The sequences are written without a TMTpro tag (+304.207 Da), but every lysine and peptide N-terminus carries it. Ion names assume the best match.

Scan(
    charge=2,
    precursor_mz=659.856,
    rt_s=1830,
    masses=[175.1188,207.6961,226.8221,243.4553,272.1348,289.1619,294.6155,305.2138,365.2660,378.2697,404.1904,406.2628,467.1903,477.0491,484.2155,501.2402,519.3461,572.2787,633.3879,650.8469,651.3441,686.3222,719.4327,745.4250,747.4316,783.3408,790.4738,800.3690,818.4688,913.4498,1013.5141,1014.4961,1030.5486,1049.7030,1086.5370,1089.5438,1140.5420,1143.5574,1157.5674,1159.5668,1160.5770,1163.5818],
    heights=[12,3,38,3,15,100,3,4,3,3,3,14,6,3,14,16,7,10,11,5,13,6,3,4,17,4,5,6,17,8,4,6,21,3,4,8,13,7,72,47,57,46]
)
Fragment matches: 175.1188 (y1 +R), 289.1619 (y2 +N), 404.1904 (y3 +D), 501.2402 (y4 +P), 572.2787 (y5 +A), 686.3222 (y6 +N), 800.3690 (y7 +N), 913.4498 (y8 +I), 406.2628 (b1 +T), 519.3461 (b2 +I), 633.3879 (b3 +N), 747.4316 (b4 +N), 818.4688 (b5 +A), 1030.5486 (b7 +PD), 272.1348 (y2-NH3), 484.2155 (y4-NH3), 783.3408 (y7-NH3), 1013.5141 (b7-NH3), 378.2697 (a1), 719.4327 (a4), 790.4738 (a5), 650.8469 (precursor-H2O++), 651.3441 (precursor-NH3++), 305.2138 (whole tag)
Possible peptides:
1. TINNAPDNR, 99%
Modified residues: only the fixed ones; Theoretical neutral mass: 1317.6962 Da; Matched intensity: 50%; Order not shown by the fragments: none

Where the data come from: The proteins underwent trypsin digestion. Which instrument? Orbitrap Fusion Lumos.